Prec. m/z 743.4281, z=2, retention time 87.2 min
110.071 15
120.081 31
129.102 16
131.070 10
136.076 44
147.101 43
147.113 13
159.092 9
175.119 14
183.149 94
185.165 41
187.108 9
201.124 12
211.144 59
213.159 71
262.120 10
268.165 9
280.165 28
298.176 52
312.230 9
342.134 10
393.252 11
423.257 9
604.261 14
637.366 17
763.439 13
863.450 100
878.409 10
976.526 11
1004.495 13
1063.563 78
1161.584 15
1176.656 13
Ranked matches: {"LVPISLPEDVYIK": "strong"}
Formula: C71H116N14O20; Mass error: -5.0 ppm; Explained intensity: 75%; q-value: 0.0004; Precursor neutral mass: 1484.842 Da
Annotated peaks: 147.113 y_1; 423.257 y_3; 637.366 y_5; 863.450 y_7; 976.526 y_8; 1063.563 y_9; 1176.656 y_10; 213.159 b_2; 129.102 y_1-H2O; 185.165 a_2; 183.149 internal PI-CO; 201.124 internal IS; 211.144 internal PI; 280.165 internal PIS-H2O; 298.176 internal PIS; 604.261 internal PEDVY; 136.076 imm Y

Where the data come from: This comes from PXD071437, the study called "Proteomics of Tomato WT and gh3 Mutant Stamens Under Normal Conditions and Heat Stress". Organism(s): Solanum lycopersicum. Sample conditions: strain: Micro-Tom; material: stamens from 10 mm floral buds. For digestion, trypsin was used. Instrument | Q Exactive.